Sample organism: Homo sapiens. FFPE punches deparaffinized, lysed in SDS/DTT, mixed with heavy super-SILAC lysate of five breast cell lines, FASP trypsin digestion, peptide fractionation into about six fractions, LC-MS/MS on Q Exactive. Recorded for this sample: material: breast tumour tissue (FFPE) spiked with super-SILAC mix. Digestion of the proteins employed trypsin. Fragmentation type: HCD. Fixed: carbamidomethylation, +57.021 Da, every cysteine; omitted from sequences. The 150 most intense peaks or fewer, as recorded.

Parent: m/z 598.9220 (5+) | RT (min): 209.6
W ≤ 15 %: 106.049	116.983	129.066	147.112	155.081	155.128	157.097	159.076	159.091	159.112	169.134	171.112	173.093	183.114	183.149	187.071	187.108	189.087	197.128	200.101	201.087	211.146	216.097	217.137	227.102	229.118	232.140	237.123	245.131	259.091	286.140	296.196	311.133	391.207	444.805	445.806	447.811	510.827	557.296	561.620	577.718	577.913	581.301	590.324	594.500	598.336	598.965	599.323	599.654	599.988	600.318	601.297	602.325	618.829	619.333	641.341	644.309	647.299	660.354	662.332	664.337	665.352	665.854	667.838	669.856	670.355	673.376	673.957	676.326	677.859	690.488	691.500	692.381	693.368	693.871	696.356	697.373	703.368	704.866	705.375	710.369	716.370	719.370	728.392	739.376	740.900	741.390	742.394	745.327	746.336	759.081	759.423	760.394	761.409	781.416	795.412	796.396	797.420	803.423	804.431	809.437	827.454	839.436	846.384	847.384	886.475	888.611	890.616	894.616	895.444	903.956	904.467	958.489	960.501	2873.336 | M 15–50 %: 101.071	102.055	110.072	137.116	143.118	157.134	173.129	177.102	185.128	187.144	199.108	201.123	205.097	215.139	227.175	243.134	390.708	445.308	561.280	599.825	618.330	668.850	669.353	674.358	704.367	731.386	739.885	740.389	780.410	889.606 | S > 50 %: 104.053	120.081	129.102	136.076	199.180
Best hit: LISPESTVMLLEAQAATGGIIDPHRNEK
Estimated confidence: 90%
PTMs: none
Precursor mass error: +6.5 ppm
Share of listed intensity explained: 33%
Bonds covered: 14 of 27
Protein match: Desmoplakin (DSP, P15924)
Measured neutral mass: 2989.574 Da
Residues whose order the peaks leave open: S3-T7, A13-Q14, G18-I21, P23-E27
Ions assigned: 101.071 [Q immonium], 102.055 [E immonium], 104.053 [M immonium], 110.072 [H immonium], 129.102 [y1-H2O], 147.112 [y1], 199.180 [a2], 216.097 [internal TGG], 227.175 [b2], 296.196 [b3-H2O], 390.708 [y6++], 391.207 [y6++ 13C], 581.301 [y10-NH3++], 618.330 [y11++], 618.829 [y11++ 13C], 619.333 [y11++ 13C2], 665.352 [y5-H2O], 668.850 [y12++], 669.353 [y12++ 13C], 669.856 [y12++ 13C2], 670.355 [y12++ 13C3], 704.367 [y13++], 704.866 [y13++ 13C], 710.369 [b7-H2O], 728.392 [b7], 739.885 [y14++], 740.389 [y14++ 13C], 780.410 [y6], 781.416 [y6 13C], 795.412 [y15-NH3++], 809.437 [b8-H2O], 827.454 [b8], 839.436 [y16++], 895.444 [y7], 903.956 [y17++], 958.489 [b9], 960.501 [y18++]